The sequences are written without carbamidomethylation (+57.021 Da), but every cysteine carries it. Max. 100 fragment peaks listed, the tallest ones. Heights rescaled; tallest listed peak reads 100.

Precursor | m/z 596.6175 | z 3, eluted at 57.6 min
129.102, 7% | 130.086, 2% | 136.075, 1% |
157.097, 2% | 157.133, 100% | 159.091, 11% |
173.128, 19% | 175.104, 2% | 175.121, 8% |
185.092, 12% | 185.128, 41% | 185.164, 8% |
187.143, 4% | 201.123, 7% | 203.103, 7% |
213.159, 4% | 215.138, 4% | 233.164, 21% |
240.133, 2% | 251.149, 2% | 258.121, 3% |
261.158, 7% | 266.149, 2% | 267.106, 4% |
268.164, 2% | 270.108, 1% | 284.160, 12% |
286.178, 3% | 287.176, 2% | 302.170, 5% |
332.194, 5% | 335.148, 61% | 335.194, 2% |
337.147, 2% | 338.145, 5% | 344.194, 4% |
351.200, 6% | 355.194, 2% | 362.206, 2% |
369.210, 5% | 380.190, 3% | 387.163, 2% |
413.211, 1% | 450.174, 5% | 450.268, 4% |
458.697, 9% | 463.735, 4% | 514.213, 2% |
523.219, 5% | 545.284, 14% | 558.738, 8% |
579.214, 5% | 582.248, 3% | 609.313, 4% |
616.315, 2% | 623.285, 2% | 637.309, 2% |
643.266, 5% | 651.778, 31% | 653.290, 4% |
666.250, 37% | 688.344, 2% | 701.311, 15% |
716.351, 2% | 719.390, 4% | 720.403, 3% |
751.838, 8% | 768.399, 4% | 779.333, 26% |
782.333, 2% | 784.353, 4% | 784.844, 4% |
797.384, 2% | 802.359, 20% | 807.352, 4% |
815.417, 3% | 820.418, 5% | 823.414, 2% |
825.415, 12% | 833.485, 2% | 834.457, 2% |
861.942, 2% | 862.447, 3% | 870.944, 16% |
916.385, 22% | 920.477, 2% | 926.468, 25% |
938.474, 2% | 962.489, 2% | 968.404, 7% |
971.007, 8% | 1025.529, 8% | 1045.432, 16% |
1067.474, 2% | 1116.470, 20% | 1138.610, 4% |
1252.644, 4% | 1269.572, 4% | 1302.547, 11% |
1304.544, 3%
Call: ALTTVWAEHLSEDCR
Estimated confidence: firm
Modifications: only the fixed ones; Molecular formula: C76H118N22O26S; Intensity explained: 68%; Bonds covered: 13 of 14; Protein match: 60S ribosomal protein L3 (A0A7M7HF12); Organism: Nasonia vitripennis; Measured neutral mass: 1786.831 Da; Residues whose order the peaks leave open: A1-L2
Peak annotations: a2 at 157.133; immonium W at 159.091; internal-TV-CO at 173.128; y1 at 175.121; internal-TT-H2O at 185.092; b2 at 185.128; internal-LT-CO at 187.143; internal-TV at 201.123; internal-TT at 203.103; internal-LT at 215.138; internal-HL at 251.149; internal-WA at 258.121; internal-EH at 267.106; b3-H2O at 268.164; internal-TTV-H2O at 284.160; b3 at 286.178; internal-TTV at 302.170; y2 at 335.148; internal-AEH at 338.145; b4-H2O at 369.210; internal-EHL at 380.190; internal-WAE at 387.163; y3 at 450.174; y7 2+ at 458.697; y8-H2O 2+ at 514.213; y8 2+ at 523.219; y9 2+ at 558.738; y4 at 579.214; y10-NH3 2+ at 643.266; y10 2+ at 651.778; y5 at 666.250; y11 2+ at 701.311; y12 2+ at 751.838; y6 at 779.333; y13 2+ at 802.359; y7 at 916.385; y8 at 1045.432; y9 at 1116.470; y10 at 1302.547

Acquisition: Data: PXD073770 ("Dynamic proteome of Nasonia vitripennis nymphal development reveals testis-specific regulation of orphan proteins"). Sample species: Nasonia vitripennis. The protein sample was treated with trypsin for digestion. Source instrument: Q Exactive HF.